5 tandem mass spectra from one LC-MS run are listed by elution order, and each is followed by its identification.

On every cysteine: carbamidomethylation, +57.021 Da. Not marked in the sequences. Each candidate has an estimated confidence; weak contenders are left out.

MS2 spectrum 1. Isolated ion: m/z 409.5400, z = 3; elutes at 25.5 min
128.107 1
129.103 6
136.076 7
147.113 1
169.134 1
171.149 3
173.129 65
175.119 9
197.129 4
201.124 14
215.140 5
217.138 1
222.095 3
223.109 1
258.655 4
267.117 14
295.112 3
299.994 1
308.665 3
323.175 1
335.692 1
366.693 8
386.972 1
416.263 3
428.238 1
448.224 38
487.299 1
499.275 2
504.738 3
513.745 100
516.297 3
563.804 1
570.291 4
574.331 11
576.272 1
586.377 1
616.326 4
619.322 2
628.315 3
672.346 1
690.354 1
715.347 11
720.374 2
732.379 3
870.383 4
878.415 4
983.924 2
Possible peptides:
1) SLMYSEANRR (99%)
Mods: none; Calculated monoisotopic mass: 1225.5874 Da; From protein: Dual E2 ubiquitin-conjugating enzyme/E3 ubiquitin-protein ligase BIRC6 (BIRC6, Q9NR09); Species: Homo sapiens; Observed mass: 1225.598 Da; Order taken from the database: A7-R9
Explained peaks: 136.076: immonium Y, 173.129: a2, 175.119: y1, 201.124: b2, 258.655: y4(2+), 267.117: internal-MY-CO, 295.112: internal-MY, 323.175: y5(2+), 366.693: y6(2+), 428.238: y3-NH3, 448.224: y7(2+), 499.275: y4-NH3, 504.738: y8-H2O(2+), 513.745: y8(2+), 516.297: y4, 570.291: y9(2+), 628.315: y5-NH3, 715.347: y6-NH3, 732.379: y6, 878.415: y7-NH3

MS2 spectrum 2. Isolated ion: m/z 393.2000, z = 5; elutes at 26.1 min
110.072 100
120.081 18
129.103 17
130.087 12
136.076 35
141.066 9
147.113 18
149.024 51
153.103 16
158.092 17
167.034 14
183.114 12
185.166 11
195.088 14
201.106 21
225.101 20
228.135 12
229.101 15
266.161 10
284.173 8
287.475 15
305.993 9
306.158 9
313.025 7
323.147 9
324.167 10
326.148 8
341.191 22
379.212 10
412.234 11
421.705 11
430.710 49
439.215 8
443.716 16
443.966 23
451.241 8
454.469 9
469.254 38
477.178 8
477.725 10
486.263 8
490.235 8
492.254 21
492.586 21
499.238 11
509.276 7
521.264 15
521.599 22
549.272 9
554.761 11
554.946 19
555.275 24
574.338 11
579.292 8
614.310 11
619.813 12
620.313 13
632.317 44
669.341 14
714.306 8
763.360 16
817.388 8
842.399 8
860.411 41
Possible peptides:
1) IN(+0.98)ATSHVIQHPMYGAGHK (85%)
2) INATSHVIQ(+0.98)HPMYGAGHK (10%)
Too few site-determining ions to place the modification firmly.
Mods: deamidation on N2; Calculated monoisotopic mass: 1960.9578 Da; From protein: Dual E2 ubiquitin-conjugating enzyme/E3 ubiquitin-protein ligase BIRC6 (BIRC6, Q9NR09); Species: Homo sapiens; Observed mass: 1960.964 Da; Order taken from the database: I1-A3, I8-Q9
Explained peaks, assuming the first: 110.072: immonium H, 129.103: y1-H2O, 130.087: y1-NH3, 136.076: immonium Y, 147.113: y1, 195.088: internal-GH, 201.106: internal-PM-CO, 225.101: internal-SH, 229.101: internal-PM, 266.161: y2-H2O, 284.173: y2, 287.475: y8(3+), 323.147: internal-GAGH, 324.167: y3-NH3, 326.148: internal-TSH, 341.191: y3, 379.212: internal-IQH, 412.234: y4, 430.710: y8(2+), 469.254: y5, 492.254: y13(3+), 492.586: y13(3+) iso1, 499.238: y9(2+), 521.264: y14(3+), 521.599: y14(3+) iso1, 554.761: y10-NH3(2+), 554.946: y15(3+), 619.813: y11(2+), 620.313: y11(2+) iso1, 632.317: y6, 669.341: y12(2+), 763.360: y7, 860.411: y8

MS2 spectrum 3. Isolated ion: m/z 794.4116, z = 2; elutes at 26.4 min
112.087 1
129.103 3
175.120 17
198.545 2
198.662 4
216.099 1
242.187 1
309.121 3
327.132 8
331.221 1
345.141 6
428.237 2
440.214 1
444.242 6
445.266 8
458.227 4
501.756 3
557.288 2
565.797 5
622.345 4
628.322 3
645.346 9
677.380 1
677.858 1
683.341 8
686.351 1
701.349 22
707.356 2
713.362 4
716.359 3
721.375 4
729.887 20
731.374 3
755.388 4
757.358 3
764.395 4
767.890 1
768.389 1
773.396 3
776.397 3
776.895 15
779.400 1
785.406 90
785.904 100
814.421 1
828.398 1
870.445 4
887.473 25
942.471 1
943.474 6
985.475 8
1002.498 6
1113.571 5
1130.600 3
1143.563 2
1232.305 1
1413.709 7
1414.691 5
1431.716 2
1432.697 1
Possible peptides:
1) ESQLKDLEAENRR (99%)
Mods: none; Calculated monoisotopic mass: 1586.8012 Da; From protein: RUN domain-containing protein 3A (RUNDC3A, Q59EK9); Species: Homo sapiens; Observed mass: 1586.809 Da; Order taken from the database: S2-Q3, A9-E10
Explained peaks: 112.087: immonium R-NH3, 175.120: y1, 216.099: internal-SQ, 242.187: internal-LK, 327.132: b3-H2O, 331.221: y2, 345.141: b3, 428.237: y3-NH3, 440.214: b4-H2O, 444.242: y7(2+), 445.266: y3, 458.227: b4, 501.756: y8(2+), 557.288: y4-NH3, 565.797: y9(2+), 622.345: y10(2+), 628.322: y5-NH3, 645.346: y5, 677.858: y11-NH3(2+), 683.341: b6-H2O, 701.349: b6, 707.356: b12(2+), 721.375: y12-NH3(2+), 729.887: y12(2+), 757.358: y6-NH3, 785.406: precursor-H2O(2+), 785.904: precursor-NH3(2+), 814.421: b7, 870.445: y7-NH3, 887.473: y7, 943.474: b8, 985.475: y8-NH3, 1002.498: y8, 1113.571: y9-NH3, 1130.600: y9, 1143.563: b10, 1413.709: b12

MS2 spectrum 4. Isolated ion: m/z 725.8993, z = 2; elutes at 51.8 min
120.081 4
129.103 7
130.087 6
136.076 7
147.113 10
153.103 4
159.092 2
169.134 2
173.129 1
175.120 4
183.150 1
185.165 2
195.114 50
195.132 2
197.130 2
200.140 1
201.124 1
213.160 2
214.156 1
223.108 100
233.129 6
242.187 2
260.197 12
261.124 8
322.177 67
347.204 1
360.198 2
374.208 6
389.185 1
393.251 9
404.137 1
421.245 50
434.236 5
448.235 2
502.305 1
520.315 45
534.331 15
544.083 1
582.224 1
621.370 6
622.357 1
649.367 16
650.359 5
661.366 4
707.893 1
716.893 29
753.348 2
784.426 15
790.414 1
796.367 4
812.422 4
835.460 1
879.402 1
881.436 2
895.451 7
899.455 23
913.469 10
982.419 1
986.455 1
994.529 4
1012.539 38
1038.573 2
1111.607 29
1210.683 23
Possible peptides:
1) (+42.01)-TPVVIDYTPYLK (99%)
Mods: acetylation on the N-terminus; Calculated monoisotopic mass: 1449.7755 Da; From protein: RUN domain-containing protein 3A (RUNDC3A, Q59EK9); Species: Homo sapiens; Observed mass: 1449.784 Da; Order taken from the database: T1-P2, Y7-T8, P9-Y10
Explained peaks: 129.103: y1-H2O, 130.087: y1-NH3, 136.076: immonium Y, 147.113: y1, 169.134: internal-PV-CO, 185.165: internal-VI-CO, 197.130: internal-PV, 213.160: internal-VI, 223.108: b2-H2O, 233.129: internal-PY-CO, 242.187: y2-H2O, 260.197: y2, 261.124: internal-PY, 322.177: b3-H2O, 374.208: internal-PYL, 421.245: b4-H2O, 502.305: y4-H2O, 520.315: y4, 534.331: b5-H2O, 716.893: precursor-H2O(2+), 784.426: y6, 812.422: b7-H2O, 881.436: y7-H2O, 899.455: y7, 913.469: b8-H2O, 994.529: y8-H2O, 1012.539: y8, 1111.607: y9, 1210.683: y10

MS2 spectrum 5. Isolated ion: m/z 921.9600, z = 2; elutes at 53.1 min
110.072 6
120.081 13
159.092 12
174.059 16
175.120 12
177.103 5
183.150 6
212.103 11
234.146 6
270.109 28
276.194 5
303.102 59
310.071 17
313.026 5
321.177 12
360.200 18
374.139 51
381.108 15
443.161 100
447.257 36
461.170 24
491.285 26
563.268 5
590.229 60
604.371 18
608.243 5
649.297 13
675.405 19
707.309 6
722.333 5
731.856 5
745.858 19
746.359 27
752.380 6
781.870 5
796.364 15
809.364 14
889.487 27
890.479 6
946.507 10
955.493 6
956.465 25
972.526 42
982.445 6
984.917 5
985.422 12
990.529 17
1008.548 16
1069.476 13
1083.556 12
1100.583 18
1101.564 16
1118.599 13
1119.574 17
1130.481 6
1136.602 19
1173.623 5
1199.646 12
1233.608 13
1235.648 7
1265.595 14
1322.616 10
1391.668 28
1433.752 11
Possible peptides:
1) (+42.01)-MEASFVQTTMALGLSSK (99%)
Mods: acetylation on the N-terminus; Calculated monoisotopic mass: 1841.8903 Da; From protein: RUN domain-containing protein 3A (RUNDC3A, Q59EK9); Species: Homo sapiens; Observed mass: 1841.905 Da; Order taken from the database: T8-M10, G13-L14, S16-K17
Explained peaks: 120.081: immonium F, 174.059: b1, 234.146: y2, 303.102: b2, 321.177: y3, 374.139: b3, 443.161: b4-H2O, 461.170: b4, 491.285: y5, 590.229: b5-H2O, 604.371: y6, 608.243: b5, 675.405: y7, 707.309: b6, 889.487: y9-H2O, 990.529: y10-H2O, 1008.548: y10, 1118.599: y11-H2O, 1119.574: y11-NH3, 1136.602: y11

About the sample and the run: Source organism: Homo sapiens. Peptides were produced with trypsin as the protease. For these spectra the fragmentation method was HCD.